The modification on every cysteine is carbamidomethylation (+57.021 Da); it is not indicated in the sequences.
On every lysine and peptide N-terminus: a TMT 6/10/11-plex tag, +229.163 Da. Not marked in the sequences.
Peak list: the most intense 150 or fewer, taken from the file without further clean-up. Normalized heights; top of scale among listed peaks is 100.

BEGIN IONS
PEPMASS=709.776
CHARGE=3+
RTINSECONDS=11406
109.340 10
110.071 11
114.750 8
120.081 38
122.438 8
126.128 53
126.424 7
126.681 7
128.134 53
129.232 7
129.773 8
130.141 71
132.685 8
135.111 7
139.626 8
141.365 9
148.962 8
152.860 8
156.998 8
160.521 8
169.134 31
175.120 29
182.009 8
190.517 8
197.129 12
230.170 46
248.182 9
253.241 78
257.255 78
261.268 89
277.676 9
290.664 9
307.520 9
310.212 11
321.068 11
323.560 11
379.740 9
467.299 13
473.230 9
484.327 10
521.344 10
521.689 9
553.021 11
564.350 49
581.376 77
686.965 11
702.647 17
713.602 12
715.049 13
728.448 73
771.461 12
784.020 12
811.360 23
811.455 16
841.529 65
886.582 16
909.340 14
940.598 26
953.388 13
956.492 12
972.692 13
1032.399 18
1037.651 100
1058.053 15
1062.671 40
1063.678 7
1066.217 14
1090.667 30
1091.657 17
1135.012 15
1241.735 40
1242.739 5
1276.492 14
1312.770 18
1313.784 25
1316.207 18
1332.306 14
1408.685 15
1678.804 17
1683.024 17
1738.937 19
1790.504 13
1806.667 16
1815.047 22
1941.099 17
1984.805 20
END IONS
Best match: DKLAGFPVLFPPVIR - 99%
Mods: only the fixed ones; Elemental formula: C98[13C]8H169N21[15N]2O22; Monoisotopic mass: 2126.3022 Da; Matched intensity: 47%; Bonds covered: 9 of 14; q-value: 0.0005; Protein match: Glutathione S-transferase (MGAL_10B047883, A0A8B6CJJ3); Precursor neutral mass: 2126.306 Da
Annotated peaks: immonium F 120.081 | tag reporter 126.128 | tag reporter 128.134 | tag reporter 130.141 | y1 175.120 | whole tag 230.170 | internal PVL 310.212 | y4-NH3 467.299 | y4 484.327 | y5-NH3 564.350 | y5 581.376 | y6 728.448 | y7 841.529 | b4 886.582 | y8 940.598 | y9 1037.651 | a6 1062.671 | a6 13C 1063.678 | b6 1090.667 | y11 1241.735 | y11 13C 1242.739 | y12 1312.770 | y12 13C 1313.784

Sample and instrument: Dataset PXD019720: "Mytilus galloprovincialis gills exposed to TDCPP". The origin of the sample is Mytilus galloprovincialis. Sample details: run type: fraction series; material: gills; mixed conditions: control, solvent control (acetone) and TDCPP 10 µg/L at 7 and 28 days; extract: high pH reversed-phase peptide fraction; fraction: fraction 8. Peptides were generated by digestion with trypsin. The instrument was LTQ Orbitrap Elite.